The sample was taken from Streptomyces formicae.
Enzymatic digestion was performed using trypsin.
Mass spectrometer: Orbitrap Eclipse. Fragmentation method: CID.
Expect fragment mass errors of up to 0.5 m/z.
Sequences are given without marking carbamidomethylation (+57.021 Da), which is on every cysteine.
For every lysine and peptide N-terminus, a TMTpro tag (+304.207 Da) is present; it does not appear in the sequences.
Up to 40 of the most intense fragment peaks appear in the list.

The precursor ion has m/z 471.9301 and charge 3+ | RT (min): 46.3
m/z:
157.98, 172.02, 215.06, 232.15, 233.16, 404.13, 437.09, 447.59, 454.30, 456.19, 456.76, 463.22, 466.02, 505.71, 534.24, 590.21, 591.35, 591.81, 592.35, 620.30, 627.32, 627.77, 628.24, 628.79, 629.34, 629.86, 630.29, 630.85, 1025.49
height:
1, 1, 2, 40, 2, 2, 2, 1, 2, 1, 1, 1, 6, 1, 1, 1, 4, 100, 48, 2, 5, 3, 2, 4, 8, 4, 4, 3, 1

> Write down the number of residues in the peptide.
10 amino acid residues.

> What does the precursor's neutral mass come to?
From (m/z − 1.00728) × 3 we get 1412.768 Da.

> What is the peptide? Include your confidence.
RLSYSVGDGR - 99%

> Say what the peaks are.
232.15 -> y2 +GR | 404.13 -> y4 +GD | 590.21 -> y6 +SV | 591.81 -> b8++ | 620.30 -> b9++ +G | 215.06 -> y2-NH3 | 466.02 -> precursor-H2O+++

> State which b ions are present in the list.
b8 and b9.

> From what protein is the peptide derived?
Cyclic nucleotide-binding domain-containing protein (J4032_06685, A0ABY3WFB9), residues 78 to 87; the same sequence is also encoded elsewhere (other genes: 1).

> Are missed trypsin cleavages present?
Cleavage did not occur after R1; the total is 1.

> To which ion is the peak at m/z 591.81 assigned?
m/z 591.81 is identified as b8++, representing the first 8 residues (RLSYSVGD), charge 2+.